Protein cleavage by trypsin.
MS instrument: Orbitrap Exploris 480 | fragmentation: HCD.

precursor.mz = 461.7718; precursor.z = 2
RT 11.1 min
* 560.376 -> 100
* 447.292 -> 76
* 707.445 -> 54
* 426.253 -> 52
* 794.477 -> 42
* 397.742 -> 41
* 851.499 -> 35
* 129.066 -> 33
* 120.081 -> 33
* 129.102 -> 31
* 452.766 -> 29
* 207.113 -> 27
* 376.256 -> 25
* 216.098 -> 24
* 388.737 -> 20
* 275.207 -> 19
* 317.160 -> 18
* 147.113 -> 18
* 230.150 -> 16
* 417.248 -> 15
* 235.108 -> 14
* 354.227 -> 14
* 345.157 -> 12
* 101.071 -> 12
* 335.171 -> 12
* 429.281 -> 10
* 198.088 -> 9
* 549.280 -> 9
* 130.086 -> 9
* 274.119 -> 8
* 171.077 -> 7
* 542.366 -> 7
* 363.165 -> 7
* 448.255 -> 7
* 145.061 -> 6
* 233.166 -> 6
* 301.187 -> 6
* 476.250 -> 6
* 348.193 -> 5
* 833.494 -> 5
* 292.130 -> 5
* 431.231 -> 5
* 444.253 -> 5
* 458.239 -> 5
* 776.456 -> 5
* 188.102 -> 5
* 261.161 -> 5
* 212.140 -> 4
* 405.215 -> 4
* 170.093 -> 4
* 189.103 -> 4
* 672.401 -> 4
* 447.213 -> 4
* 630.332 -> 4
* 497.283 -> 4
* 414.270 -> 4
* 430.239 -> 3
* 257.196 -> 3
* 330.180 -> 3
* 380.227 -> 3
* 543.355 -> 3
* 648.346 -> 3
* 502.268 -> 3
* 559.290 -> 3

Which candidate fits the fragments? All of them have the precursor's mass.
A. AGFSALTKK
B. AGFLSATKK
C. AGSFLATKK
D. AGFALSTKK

Result: C, AGSFLATKK.

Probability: 0.99
Peak assignments: 147.11 -> y1, 275.21 -> y2, 376.26 -> y3, 447.29 -> y4, 560.38 -> y5, 707.45 -> y6, 354.23 -> y6++, 794.48 -> y7, 397.74 -> y7++, 851.50 -> y8, 426.25 -> y8++, 129.07 -> b2, 216.10 -> b3, 363.17 -> b4, 476.25 -> b5, 129.10 -> y1-H2O, 130.09 -> y1-NH3, 257.20 -> y2-H2O, 429.28 -> y4-H2O, 542.37 -> y5-H2O, 543.36 -> y5-NH3, 388.74 -> y7-H2O++, 833.49 -> y8-H2O, 417.25 -> y8-H2O++, 198.09 -> b3-H2O, 345.16 -> b4-H2O, 458.24 -> b5-H2O, 101.07 -> a2, 188.10 -> a3, 335.17 -> a4, 448.26 -> a5, 452.77 -> prec-H2O++, 145.06 -> int. GS, 207.11 -> int. SF-CO, 212.14 -> int. TK-H2O, 230.15 -> int. TK, 233.17 -> int. FL-CO, 235.11 -> int. SF, 261.16 -> int. FL, 274.12 -> int. GSF-H2O, 292.13 -> int. GSF, 301.19 -> int. ATK, 330.18 -> int. SFL-H2O, 348.19 -> int. SFL, 405.22 -> int. GSFL, 414.27 -> int. LATK, 120.08 -> F immonium